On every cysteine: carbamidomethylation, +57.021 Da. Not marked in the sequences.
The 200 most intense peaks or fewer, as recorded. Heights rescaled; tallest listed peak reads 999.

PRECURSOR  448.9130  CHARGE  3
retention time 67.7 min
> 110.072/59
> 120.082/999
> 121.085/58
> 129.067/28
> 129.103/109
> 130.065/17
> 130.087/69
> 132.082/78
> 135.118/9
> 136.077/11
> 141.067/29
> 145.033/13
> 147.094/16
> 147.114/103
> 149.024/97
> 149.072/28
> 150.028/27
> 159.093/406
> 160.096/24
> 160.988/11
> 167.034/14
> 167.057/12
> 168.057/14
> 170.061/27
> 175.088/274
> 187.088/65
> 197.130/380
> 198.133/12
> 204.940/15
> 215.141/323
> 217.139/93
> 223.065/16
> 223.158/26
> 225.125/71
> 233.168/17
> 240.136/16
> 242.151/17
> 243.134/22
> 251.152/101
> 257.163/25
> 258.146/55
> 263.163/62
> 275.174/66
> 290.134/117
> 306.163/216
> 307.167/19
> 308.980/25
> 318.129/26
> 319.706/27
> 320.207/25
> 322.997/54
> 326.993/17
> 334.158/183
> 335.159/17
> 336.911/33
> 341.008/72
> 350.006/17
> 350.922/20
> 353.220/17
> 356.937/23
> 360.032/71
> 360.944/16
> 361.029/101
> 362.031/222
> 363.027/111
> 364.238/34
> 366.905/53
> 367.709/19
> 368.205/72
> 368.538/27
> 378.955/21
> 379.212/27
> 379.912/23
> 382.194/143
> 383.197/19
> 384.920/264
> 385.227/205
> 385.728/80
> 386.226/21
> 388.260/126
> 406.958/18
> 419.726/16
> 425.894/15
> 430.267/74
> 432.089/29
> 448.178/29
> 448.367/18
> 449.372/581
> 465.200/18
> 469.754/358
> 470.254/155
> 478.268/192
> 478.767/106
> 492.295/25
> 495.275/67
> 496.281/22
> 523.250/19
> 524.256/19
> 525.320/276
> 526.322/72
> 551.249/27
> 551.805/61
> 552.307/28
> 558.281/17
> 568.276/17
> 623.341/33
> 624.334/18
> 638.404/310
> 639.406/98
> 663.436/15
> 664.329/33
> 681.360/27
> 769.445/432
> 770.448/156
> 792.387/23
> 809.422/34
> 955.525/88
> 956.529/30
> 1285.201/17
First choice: ELFWMLHLQK
P(correct): 0.99
Alternative assignments: nothing close
Modified residues: none | Monoisotopic mass: 1343.7060 Da | Share of listed intensity explained: 64% | Bond coverage: 8 of 9 | Source protein: Izumo sperm-egg fusion protein 1 (IZUMO1, Q8IYV9) | Protein positions: 110-119 | Protein's organism: Homo sapiens | Neutral mass: 1343.717 Da | Stretches of unproven order: E1-L2
Peak assignments:
y1	147.114
y2	275.174
y3	388.260
y4	525.320
y4^2	263.163
y5	638.404
y5^2	319.706
y6	769.445
y6^2	385.227
y7	955.525
y7^2	478.268
y8^2	551.805
y8^3	368.205
b2	243.134
y1-H2O	129.103
y1-NH3	130.087
y2-H2O	257.163
y2-NH3	258.146
y7-NH3^2	469.754
b2-H2O	225.125
b4-H2O	558.281
a2	215.141
int LH-CO	223.158
int LQ	242.151
int LH	251.152
int WM-CO	290.134
int FW-CO	306.163
int WM	318.129
int FW	334.158
int LHL	364.238
int HLQ	379.212
int MLH	382.194
int FWM	465.200
int LHLQ	492.295
int WMLH	568.276
imm H	110.072
imm F	120.082
imm W	159.093
imm F M+1	121.085
imm W M+1	160.096
int FW-CO M+1	307.167
int FW M+1	335.159
y8^3 M+1	368.538
int MLH M+1	383.197
y6^2 M+1	385.728
y6^2 M+2	386.226
y7-NH3^2 M+1	470.254
y7^2 M+1	478.767
y4 M+1	526.322
y8^2 M+1	552.307
y5 M+1	639.406
y6 M+1	770.448
y7 M+1	956.529

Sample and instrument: Derived from Homo sapiens. The digest was prepared with trypsin. Tandem mass spectra were obtained by HCD.